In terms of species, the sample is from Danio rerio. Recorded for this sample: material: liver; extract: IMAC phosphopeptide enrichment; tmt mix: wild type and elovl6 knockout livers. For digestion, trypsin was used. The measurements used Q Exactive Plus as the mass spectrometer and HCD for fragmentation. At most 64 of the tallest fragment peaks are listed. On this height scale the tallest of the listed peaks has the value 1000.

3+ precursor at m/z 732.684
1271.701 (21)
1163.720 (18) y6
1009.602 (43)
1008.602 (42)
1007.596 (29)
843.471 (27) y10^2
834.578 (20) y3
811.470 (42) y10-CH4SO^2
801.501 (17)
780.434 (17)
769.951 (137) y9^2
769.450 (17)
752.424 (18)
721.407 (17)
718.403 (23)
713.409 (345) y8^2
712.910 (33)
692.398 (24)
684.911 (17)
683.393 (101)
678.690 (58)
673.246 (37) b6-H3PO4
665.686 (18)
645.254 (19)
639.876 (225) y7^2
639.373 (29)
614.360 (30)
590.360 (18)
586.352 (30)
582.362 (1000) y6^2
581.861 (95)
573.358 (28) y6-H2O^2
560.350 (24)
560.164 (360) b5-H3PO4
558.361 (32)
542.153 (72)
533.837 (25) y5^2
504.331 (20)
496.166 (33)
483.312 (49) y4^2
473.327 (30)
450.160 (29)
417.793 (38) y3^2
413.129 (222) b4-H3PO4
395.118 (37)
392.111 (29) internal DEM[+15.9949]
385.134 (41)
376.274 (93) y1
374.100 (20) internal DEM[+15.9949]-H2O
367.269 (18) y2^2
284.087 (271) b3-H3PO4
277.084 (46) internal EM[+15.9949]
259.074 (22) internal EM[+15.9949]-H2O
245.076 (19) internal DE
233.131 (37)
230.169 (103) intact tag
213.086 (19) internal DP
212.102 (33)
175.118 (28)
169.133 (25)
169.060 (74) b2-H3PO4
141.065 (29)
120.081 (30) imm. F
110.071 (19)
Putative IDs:
  [+42.0106]-S[+79.9663]GDEM[+15.9949]IFDPTMTK[+229.1629]K[+229.1629] | high, 99%
Modified residues: acetylation on the N-terminus, phosphorylation on S1, oxidation on M5, a TMT 6/10/11-plex tag on K13 and a TMT 6/10/11-plex tag on K14 | Backbone bonds with an ion: 10 of 13 | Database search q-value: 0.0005 | Protein match: Eukaryotic translation initiation factor 2 subunit 2 (eif2s2, Q6NY78) | Position in protein: 2-15 | Observed mass: 2195.030 Da | Residues the ladder does not order: S1-E4